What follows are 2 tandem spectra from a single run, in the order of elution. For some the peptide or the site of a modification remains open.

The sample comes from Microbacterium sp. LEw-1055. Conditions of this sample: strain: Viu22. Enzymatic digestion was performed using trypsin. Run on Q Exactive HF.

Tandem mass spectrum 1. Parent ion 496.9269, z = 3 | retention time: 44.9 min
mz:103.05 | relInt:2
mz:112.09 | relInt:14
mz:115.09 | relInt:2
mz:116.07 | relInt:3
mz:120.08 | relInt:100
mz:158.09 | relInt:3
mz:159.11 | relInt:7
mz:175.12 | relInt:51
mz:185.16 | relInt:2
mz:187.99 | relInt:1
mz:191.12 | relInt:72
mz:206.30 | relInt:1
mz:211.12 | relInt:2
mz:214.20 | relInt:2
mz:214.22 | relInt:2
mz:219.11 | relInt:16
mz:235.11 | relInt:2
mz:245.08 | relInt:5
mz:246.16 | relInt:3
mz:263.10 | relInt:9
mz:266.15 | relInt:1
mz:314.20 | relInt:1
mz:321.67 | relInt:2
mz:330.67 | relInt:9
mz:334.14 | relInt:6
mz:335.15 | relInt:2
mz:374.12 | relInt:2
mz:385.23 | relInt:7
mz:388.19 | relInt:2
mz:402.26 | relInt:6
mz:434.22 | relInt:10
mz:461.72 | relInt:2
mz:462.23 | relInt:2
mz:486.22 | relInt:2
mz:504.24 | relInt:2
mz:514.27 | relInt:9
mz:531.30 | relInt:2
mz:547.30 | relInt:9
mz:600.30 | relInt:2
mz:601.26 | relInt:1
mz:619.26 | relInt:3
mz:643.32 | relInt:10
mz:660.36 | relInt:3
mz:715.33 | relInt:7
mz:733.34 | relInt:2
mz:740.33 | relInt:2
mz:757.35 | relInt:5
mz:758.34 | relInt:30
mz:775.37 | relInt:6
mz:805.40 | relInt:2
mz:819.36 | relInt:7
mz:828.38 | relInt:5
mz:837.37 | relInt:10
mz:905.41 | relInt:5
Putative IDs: no confident match

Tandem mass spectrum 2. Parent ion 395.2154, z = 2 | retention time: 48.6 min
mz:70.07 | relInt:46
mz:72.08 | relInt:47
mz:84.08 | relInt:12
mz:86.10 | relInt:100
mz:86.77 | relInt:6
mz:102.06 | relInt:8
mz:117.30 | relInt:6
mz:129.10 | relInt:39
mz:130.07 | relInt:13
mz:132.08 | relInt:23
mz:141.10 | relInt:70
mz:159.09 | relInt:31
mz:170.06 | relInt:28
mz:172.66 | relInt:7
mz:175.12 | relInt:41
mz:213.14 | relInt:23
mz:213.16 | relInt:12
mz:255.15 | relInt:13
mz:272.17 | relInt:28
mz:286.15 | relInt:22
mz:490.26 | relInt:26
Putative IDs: no confident match